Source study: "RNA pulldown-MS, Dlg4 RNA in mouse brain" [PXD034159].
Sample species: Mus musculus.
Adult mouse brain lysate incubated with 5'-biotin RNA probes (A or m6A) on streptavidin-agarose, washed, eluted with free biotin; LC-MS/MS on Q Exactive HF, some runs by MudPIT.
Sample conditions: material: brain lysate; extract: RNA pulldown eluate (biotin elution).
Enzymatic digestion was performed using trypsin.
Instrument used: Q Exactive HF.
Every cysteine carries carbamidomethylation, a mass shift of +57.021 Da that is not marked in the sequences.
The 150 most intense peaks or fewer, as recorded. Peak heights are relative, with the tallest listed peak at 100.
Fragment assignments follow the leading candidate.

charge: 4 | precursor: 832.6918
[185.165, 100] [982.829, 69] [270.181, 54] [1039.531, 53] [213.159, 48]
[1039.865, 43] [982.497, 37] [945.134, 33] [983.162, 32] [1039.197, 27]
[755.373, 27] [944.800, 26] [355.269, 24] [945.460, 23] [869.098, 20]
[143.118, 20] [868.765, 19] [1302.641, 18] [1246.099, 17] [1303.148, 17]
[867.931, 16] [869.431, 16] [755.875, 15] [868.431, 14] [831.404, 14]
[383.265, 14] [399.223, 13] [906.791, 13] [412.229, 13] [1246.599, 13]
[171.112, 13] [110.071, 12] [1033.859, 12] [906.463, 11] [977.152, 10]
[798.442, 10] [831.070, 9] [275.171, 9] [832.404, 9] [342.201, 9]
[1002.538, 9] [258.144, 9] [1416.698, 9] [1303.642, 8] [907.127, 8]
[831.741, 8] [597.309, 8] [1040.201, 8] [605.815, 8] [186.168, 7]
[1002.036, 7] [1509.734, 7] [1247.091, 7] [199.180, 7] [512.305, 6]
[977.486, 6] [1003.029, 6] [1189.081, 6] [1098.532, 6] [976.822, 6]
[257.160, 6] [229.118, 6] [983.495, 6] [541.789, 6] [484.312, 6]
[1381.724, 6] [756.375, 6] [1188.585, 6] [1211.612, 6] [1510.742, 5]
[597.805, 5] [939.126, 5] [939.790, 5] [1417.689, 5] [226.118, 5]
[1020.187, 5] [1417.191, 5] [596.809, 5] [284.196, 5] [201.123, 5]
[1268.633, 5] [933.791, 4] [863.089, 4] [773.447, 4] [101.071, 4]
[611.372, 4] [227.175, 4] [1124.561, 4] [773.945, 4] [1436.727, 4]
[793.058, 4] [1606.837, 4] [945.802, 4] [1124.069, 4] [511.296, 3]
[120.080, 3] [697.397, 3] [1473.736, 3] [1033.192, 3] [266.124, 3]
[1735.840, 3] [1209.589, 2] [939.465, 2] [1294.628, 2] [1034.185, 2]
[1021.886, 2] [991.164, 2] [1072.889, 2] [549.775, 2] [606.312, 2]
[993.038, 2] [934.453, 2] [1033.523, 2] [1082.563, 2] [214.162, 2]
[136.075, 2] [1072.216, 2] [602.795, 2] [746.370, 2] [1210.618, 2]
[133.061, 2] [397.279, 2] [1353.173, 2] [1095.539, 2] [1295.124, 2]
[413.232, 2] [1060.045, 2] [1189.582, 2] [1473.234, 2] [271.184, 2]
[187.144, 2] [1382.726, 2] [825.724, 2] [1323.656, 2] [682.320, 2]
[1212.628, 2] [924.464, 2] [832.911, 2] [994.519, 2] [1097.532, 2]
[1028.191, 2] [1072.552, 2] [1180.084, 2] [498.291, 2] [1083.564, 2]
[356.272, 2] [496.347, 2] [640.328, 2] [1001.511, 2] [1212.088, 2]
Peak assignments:
m/z 185.17: a2+
m/z 982.83: y25+++ isotope
m/z 270.18: b3+
m/z 1039.53: y27+++ isotope
m/z 213.16: b2+
m/z 1039.87: y27+++ 2nd isotope
m/z 982.50: y25+++
m/z 945.13: y24+++ isotope
m/z 983.16: y25+++ 2nd isotope
m/z 1039.20: y27+++
m/z 755.37: y13++
m/z 944.80: y24+++
m/z 355.27: a4+
m/z 143.12: GI-CO internal
m/z 1302.64: y22++
m/z 1246.10: y21++
m/z 1303.15: y22++ isotope
m/z 867.93: y15++
m/z 755.88: y13++ isotope
m/z 868.43: y15++ isotope
m/z 831.40: y21+++ isotope
m/z 383.27: b4+
m/z 399.22: GILD internal
m/z 906.79: y23+++ isotope
m/z 412.23: y3+
m/z 1246.60: y21++ isotope
m/z 171.11: GI internal
m/z 110.07: Imm-H
m/z 906.46: y23+++
m/z 798.44: y7+
m/z 831.07: y21+++
m/z 275.17: y2+
m/z 342.20: ILD internal
m/z 1002.54: b18++ isotope
m/z 258.14: y2-NH3+
m/z 1416.70: y24++
m/z 1303.64: y22++ 2nd isotope
m/z 907.13: y23+++ 2nd isotope
m/z 831.74: y21+++ 2nd isotope
m/z 597.31: y10-NH3++
m/z 1040.20: y27+++ 3rd isotope
m/z 605.82: y10++
m/z 186.17: a2+ isotope
m/z 1002.04: b18++
m/z 1509.73: y13+
m/z 1247.09: y21++ 2nd isotope
m/z 199.18: IL-CO internal
m/z 1189.08: y20++ isotope
m/z 257.16: y2-H2O+
m/z 229.12: LD internal
m/z 983.50: y25+++ 3rd isotope
m/z 541.79: y9++
m/z 756.38: y13++ 2nd isotope
m/z 1188.59: y20++
m/z 1510.74: y13+ isotope
m/z 1417.69: y24++ 2nd isotope
m/z 226.12: PQ internal
m/z 1020.19: y26+++
m/z 1417.19: y24++ isotope
m/z 596.81: y10-H2O++
m/z 284.20: GIL internal
m/z 201.12: LD-CO internal
m/z 101.07: Imm-Q
m/z 611.37: b6+
m/z 227.18: IL internal
m/z 1124.56: y19++ isotope
m/z 1124.07: y19++
m/z 511.30: y4+
m/z 120.08: Imm-F
m/z 697.40: y6+
m/z 1473.74: y25++ isotope
m/z 266.12: QH internal
m/z 1072.89: y28+++ 2nd isotope
m/z 606.31: y10++ isotope
m/z 993.04: b18-H2O++
m/z 1082.56: y9+
m/z 214.16: b2+ isotope
m/z 1072.22: y28+++
m/z 746.37: y13-H2O++
m/z 1210.62: y10+
m/z 413.23: y3+ isotope
m/z 1189.58: y20++ 2nd isotope
m/z 1473.23: y25++
m/z 271.18: b3+ isotope
m/z 924.46: y16++
m/z 1072.55: y28+++ isotope
m/z 1180.08: y20-NH3++
m/z 1083.56: y9+ isotope
m/z 356.27: a4+ isotope
m/z 496.35: b5+
Call: LVGILDILDEENRLPQPSDQHFTSVVHQK (0.90)
Modifications: none; Theoretical neutral mass: 3326.7259 Da; Matched intensity: 80%; Bonds covered: 21 of 28; Protein: Unconventional myosin-VI (Myo6, Q64331); Measured neutral mass: 3326.738 Da; Order taken from the database: E11-R13, P15-Q16, P17-S18, H21-F22, S24-V25, Q28-K29